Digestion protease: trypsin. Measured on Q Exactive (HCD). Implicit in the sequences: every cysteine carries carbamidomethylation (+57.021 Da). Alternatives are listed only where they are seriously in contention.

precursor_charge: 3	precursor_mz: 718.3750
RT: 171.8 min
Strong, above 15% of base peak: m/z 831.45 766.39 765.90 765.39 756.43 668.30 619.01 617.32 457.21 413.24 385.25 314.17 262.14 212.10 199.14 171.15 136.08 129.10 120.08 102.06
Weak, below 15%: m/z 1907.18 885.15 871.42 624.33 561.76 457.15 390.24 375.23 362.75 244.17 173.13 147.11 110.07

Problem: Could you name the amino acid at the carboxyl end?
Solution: Lysine, written K.

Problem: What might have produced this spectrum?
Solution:
1) VVDVPNPPFDLELTNQLDK	0.99

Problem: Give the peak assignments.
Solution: 147.11 y1 | 262.14 y2 | 375.23 y3 | 617.32 y5 | 831.45 y7 | 765.39 y13++ | 199.14 b2 | 314.17 b3 | 413.24 b4 | 624.33 b6 | 129.10 y1-H2O | 171.15 a2 | 385.25 a4 | 212.10 int PN | 457.21 int PPFD | 668.30 int PNPPFD | 102.06 immonium E | 120.08 immonium F

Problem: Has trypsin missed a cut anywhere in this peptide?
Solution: No missed cleavages.

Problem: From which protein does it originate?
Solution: Isoform 2 of Neuronal cell adhesion molecule (Nrcam, Q810U4-2), residues 627 to 645.